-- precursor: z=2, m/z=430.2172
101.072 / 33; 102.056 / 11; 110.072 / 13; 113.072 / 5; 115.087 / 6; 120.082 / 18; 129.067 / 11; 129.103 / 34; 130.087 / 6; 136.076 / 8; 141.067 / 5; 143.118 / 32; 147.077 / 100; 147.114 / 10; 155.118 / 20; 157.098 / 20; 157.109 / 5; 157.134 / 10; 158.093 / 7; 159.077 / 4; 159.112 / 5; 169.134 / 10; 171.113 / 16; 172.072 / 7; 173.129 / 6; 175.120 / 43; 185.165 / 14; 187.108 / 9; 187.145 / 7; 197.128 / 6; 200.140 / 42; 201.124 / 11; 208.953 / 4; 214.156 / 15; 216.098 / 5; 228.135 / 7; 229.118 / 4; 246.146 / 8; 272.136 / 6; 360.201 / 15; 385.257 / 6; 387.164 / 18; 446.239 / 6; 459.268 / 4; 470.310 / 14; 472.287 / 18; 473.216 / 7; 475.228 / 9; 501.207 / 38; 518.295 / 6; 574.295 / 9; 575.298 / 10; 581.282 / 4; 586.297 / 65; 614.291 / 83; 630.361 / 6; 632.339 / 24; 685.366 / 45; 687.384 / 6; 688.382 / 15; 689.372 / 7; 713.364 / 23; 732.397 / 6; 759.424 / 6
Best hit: RDDGGIVGA
Est. probability: 0.98
Alternative assignments: none in contention
PTMs: none
Chemical formula: C34H58N12O14
Calculated mass: 858.4195 Da
Mass error: +0.4 ppm
Share of listed intensity explained: 40%
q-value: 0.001
Measured neutral mass: 858.420 Da
Interpreted peaks: y2 (147.077), y3 (246.146), b2 (272.136), b3 (387.164), b5 (501.207), b6 (614.291), b7 (713.364), y2-H2O (129.067), y3-H2O (228.135), a5 (473.216), a6 (586.297), a7 (685.366)

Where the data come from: Enzyme used for proteolysis: trypsin. Recorded with HCD fragmentation (instrument: Q Exactive HF).